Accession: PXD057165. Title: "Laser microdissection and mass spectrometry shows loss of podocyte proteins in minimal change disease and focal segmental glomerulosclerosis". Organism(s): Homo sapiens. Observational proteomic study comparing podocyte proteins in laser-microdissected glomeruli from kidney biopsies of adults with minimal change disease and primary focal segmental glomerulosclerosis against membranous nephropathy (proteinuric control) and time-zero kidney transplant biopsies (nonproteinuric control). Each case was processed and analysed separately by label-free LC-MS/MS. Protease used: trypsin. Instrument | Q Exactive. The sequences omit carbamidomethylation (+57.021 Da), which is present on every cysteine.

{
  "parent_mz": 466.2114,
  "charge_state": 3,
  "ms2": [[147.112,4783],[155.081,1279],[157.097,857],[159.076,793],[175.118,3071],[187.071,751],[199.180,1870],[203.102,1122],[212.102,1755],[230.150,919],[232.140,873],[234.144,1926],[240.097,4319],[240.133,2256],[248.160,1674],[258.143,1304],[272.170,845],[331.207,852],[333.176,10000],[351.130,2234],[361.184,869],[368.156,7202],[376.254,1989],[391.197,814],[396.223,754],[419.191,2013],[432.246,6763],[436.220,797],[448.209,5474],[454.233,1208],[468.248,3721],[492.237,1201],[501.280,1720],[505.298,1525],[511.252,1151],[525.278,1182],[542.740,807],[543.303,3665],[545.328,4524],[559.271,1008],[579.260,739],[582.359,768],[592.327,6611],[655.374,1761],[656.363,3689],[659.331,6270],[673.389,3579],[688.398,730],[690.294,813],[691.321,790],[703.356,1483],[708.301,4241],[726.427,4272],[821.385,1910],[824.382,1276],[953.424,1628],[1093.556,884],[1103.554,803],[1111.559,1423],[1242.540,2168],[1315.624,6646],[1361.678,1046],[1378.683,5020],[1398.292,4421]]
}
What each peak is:
* 175.12 = y1
* 419.19 = y3
* 824.38 = y6
* 953.42 = y7
* 542.74 = y8++
* 1242.54 = y10
* 155.08 = b2
Candidate: GPSAMEYNKEDR (very likely, 90%)
Formula: C57H89N17O22S
Calculated monoisotopic mass: 1395.6089 Da
Matched intensity: 8%
Source protein: Immunoglobulin-like domain-containing receptor 2 (ILDR2, Q71H61)
Order not fixed by the main ion series: G1-P2, S3-A4, Y7-K9, E10-D11